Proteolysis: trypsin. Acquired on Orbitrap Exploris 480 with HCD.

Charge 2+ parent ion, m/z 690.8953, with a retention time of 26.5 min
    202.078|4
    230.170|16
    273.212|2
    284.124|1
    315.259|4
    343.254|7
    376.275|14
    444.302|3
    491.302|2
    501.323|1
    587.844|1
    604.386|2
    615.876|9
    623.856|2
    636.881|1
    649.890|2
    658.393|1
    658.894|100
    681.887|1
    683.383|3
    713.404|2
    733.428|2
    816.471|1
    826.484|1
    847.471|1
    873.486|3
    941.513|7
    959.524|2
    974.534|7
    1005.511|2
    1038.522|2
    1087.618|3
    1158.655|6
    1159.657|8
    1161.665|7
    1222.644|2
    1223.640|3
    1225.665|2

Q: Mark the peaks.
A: {"376.275": "y1", "491.302": "y2", "604.386": "y3", "733.428": "y4", "343.254": "b1", "444.302": "b2", "501.323": "b3", "1005.511": "b7", "816.471": "y5-64", "873.486": "y6-64", "974.534": "y7-64", "713.404": "b5-64", "826.484": "b6-64", "941.513": "b7-64", "315.259": "a1", "658.894": "prec-64^2+", "681.887": "prec-18^2+", "230.170": "whole tag"}

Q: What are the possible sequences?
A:
#1 (+229.16)-LTGM(+15.99)ELDK(+229.16) - near certain

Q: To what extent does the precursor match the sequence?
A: +1.8 ppm, based on a calculated m/z of 690.8941.

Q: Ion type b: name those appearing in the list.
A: b1, b2, b3 and b7.

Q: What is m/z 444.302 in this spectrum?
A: m/z 444.302 = b2; the first 2 residues (LT), charge 1+.